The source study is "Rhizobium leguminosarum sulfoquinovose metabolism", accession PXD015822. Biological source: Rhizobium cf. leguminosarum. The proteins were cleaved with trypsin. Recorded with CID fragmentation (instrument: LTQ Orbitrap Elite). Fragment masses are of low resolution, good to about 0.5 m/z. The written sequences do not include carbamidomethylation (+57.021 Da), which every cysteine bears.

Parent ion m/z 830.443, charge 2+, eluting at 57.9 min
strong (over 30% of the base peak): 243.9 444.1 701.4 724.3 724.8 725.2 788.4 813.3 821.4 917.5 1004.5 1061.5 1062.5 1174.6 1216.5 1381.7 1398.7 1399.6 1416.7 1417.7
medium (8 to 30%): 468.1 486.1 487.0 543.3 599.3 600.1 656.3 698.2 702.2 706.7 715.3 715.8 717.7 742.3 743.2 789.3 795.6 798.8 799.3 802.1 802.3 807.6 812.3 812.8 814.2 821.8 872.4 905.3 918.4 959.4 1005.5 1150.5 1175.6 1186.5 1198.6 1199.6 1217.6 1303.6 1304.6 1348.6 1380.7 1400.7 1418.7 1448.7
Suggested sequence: VITGDLGSESGTVSIPK (almost certain)
Theoretical neutral mass: 1658.8727 Da
Explained intensity: 59%
Bond coverage: 11 of 16
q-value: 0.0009
Neutral mass: 1658.871 Da
Order taken from the database: V1-I2, T3-D5, G11-T12, P16-K17
Peaks accounted for: 243.9: y2, 444.1: y4, 486.1: b5, 543.3: y5, 599.3: b6, 656.3: b7, 701.4: y7, 702.2: y7 isotope, 724.8: y15(2+), 788.4: y8, 789.3: y8 isotope, 821.4: prec-H2O(2+), 872.4: b9, 917.5: y9, 959.4: b10, 1004.5: y10, 1005.5: y10 isotope, 1061.5: y11, 1062.5: y11 isotope, 1174.6: y12, 1175.6: y12 isotope, 1198.6: b13-H2O, 1199.6: b13-H2O isotope, 1216.5: b13, 1217.6: b13 isotope, 1303.6: b14, 1304.6: b14 isotope, 1398.7: b15-H2O, 1399.6: b15-H2O isotope, 1416.7: b15, 1417.7: b15 isotope